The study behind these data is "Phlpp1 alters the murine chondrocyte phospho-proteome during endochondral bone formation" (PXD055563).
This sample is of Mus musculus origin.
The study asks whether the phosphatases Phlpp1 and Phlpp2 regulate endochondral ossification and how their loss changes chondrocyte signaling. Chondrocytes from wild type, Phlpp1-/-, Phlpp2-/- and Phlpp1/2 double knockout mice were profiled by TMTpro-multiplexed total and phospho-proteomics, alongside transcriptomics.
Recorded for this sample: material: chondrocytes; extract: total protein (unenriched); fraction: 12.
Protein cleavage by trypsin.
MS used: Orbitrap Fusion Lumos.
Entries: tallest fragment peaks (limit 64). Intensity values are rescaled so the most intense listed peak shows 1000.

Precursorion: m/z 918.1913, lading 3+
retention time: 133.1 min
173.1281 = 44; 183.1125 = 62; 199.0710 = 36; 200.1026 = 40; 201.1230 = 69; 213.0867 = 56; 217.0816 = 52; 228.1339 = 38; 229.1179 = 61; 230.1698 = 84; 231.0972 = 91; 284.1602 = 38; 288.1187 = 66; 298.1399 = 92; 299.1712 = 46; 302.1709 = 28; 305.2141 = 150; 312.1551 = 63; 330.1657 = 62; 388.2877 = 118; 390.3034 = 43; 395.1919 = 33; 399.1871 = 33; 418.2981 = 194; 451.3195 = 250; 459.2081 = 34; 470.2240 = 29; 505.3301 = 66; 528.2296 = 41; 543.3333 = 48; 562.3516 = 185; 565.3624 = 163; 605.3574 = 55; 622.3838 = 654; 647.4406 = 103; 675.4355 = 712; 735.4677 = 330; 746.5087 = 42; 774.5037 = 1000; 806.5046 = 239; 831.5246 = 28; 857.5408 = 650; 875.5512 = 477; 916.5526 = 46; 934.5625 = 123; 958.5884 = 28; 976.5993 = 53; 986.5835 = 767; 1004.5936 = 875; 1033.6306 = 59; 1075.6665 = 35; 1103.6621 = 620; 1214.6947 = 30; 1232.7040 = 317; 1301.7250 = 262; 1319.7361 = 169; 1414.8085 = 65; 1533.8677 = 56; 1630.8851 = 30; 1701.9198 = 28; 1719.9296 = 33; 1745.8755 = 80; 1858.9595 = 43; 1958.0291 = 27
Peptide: (+304.21)-ISGLVTEVESLTDAVQALGNK(+304.21) [99%]
PTMs: a TMTpro tag on the N-terminus and a TMTpro tag on K21
Formula: C108[13C]14H208N26[15N]4O40
Calculated monoisotopic mass: 2751.5515 Da
Error: +0.2 ppm
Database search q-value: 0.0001
Protein's organism: Mus musculus
Order not fixed by the main ion series: L11-T12, D13-A14
Peaks accounted for:
173.1281 = 44 (int VT-CO); 183.1125 = 62 (int VT-H2O); 199.0710 = 36 (int ES-H2O); 200.1026 = 40 (int QA); 201.1230 = 69 (int VT); 213.0867 = 56 (int TE-H2O); 217.0816 = 52 (int ES); 228.1339 = 38 (int VQ); 229.1179 = 61 (int EV); 230.1698 = 84 (unknown); 231.0972 = 91 (int TE); 284.1602 = 38 (int SLT-H2O); 288.1187 = 66 (int TDA); 298.1399 = 92 (unknown); 299.1712 = 46 (int AVQ); 302.1709 = 28 (int SLT); 305.2141 = 150 (cleaved tag); 312.1551 = 63 (int VTE-H2O); 330.1657 = 62 (int VTE); 388.2877 = 118 (unknown); 390.3034 = 43 (a1); 395.1919 = 33 (unknown); 399.1871 = 33 (unknown); 418.2981 = 194 (b1); 451.3195 = 250 (y1); 459.2081 = 34 (int TEVE); 470.2240 = 29 (unknown); 505.3301 = 66 (b2); 528.2296 = 41 (unknown); 543.3333 = 48 (unknown); 562.3516 = 185 (b3); 565.3624 = 163 (y2); 605.3574 = 55 (y3-NH3); 622.3838 = 654 (y3); 647.4406 = 103 (a4); 675.4355 = 712 (b4); 735.4677 = 330 (y4); 746.5087 = 42 (a5); 774.5037 = 1000 (b5); 806.5046 = 239 (y5); 831.5246 = 28 (unknown); 857.5408 = 650 (b6-H2O); 875.5512 = 477 (b6); 916.5526 = 46 (unknown); 934.5625 = 123 (y6); 958.5884 = 28 (unknown); 976.5993 = 53 (a7); 986.5835 = 767 (b7-H2O); 1004.5936 = 875 (b7); 1033.6306 = 59 (y7); 1075.6665 = 35 (a8); 1103.6621 = 620 (b8); 1214.6947 = 30 (b9-H2O); 1232.7040 = 317 (b9); 1301.7250 = 262 (b10-H2O); 1319.7361 = 169 (b10); 1414.8085 = 65 (b11-H2O); 1533.8677 = 56 (b12); 1630.8851 = 30 (b13-H2O); 1701.9198 = 28 (b14-H2O); 1719.9296 = 33 (b14); 1745.8755 = 80 (unknown); 1858.9595 = 43 (unknown); 1958.0291 = 27 (unknown)